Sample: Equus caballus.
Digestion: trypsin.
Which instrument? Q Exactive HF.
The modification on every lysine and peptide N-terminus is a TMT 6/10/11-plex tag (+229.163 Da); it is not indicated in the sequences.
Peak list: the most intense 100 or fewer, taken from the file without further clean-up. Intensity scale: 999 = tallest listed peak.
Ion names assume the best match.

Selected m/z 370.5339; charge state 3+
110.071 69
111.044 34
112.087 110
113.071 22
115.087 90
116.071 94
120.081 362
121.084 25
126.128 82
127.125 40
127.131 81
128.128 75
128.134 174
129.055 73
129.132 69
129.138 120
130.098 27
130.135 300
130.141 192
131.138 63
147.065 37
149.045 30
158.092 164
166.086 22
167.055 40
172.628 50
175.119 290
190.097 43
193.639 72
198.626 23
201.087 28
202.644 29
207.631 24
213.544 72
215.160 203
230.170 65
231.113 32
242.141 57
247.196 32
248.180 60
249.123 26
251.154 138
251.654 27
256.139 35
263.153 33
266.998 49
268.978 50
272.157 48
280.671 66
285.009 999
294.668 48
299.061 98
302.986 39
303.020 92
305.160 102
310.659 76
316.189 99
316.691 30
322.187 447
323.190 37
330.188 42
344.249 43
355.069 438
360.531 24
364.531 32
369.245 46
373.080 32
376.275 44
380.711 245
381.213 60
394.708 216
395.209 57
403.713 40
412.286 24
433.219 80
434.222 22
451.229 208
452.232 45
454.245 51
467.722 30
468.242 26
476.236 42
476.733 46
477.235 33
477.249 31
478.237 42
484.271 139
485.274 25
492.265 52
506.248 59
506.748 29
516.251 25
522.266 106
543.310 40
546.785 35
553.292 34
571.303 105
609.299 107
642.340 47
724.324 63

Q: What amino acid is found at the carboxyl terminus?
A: R, that is, arginine.

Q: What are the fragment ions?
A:
y2: 322.187
imm F: 120.081
reporter: 130.135
y1: 175.119
b5^2+: 394.708
y3: 451.229
reporter: 130.141
reporter: 128.134
y1-NH3: 158.092
b2-NH3: 484.271
b2^2+: 251.154
reporter: 129.138
imm R-NH3: 112.087
y5: 609.299
y4: 522.266
b3-NH3: 571.303
y2-NH3: 305.160
reporter: 126.128
reporter: 127.131
y3-H2O: 433.219
reporter: 128.128
b1^2+: 193.639
reporter: 129.132
whole tag: 230.170
y6: 724.324
reporter: 131.138
b5^2+ isotope: 395.209
b3^2+: 294.668
b4-NH3: 642.340
y3 isotope: 452.232
b4^2+: 330.188
reporter: 127.125
y2 isotope: 323.190
p-H2O^3+: 364.531
b2^2+ isotope: 251.654
b6^2+: 468.242
imm F isotope: 121.084
b2-NH3 isotope: 485.274
y3-H2O isotope: 434.222

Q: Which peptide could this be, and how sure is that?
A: RDSAEFR
Est. probability: 99%
Also possible: none

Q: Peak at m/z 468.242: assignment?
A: Ion b6^2+ is the peak at m/z 468.242: the first 6 residues (RDSAEF), charge 2+.

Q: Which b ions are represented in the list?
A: b1, b2, b3, b4, b5 and b6.

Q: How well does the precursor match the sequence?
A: Calc. m/z 370.5349, error -2.6 ppm.